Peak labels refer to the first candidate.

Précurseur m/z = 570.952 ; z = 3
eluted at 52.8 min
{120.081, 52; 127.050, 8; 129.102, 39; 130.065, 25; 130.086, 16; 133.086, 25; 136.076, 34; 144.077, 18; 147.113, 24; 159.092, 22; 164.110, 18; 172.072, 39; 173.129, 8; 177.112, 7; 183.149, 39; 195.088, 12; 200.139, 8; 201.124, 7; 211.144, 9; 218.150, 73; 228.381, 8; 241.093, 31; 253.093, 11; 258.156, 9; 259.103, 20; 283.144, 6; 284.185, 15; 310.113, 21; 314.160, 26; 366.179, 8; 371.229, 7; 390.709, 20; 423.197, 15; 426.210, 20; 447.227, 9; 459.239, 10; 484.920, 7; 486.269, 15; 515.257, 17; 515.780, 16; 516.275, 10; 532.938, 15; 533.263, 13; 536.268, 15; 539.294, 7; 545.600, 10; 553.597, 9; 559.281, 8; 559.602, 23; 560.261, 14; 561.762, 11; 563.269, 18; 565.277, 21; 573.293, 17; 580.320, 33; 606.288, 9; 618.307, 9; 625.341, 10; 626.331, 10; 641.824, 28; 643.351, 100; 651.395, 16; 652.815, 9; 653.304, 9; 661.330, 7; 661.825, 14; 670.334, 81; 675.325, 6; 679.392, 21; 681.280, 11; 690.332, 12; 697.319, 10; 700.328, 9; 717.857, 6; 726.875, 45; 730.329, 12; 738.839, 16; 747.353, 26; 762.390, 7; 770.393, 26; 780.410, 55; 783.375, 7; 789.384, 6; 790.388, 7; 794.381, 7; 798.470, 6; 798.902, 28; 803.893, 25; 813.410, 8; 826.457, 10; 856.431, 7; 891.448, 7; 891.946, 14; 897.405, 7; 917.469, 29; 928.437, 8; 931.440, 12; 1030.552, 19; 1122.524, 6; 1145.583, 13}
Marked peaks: y1 +K = 147.113, y2 +A = 218.150, y9 = 917.469, y9++ = 459.239, y10 +I = 1030.552, y10++ = 515.780, y11 +D = 1145.583, y11++ = 573.293, b6 = 681.280, y1-H2O = 129.102, y1-NH3 = 130.086, y2-H2O = 200.139, y2-NH3 = 201.124, precursor-NH3+++ = 565.277, imm. F = 120.081
Interpretation: AEFFADIALAPM[+15.9949]EAAK, very weak, 30%
Precursor neutral mass: 1709.834 Da

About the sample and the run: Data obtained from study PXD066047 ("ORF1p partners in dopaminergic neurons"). The study's record names Homo sapiens and Mus musculus. Peptides were generated by digestion with trypsin. Recorded with HCD fragmentation (instrument: Orbitrap Exploris 480).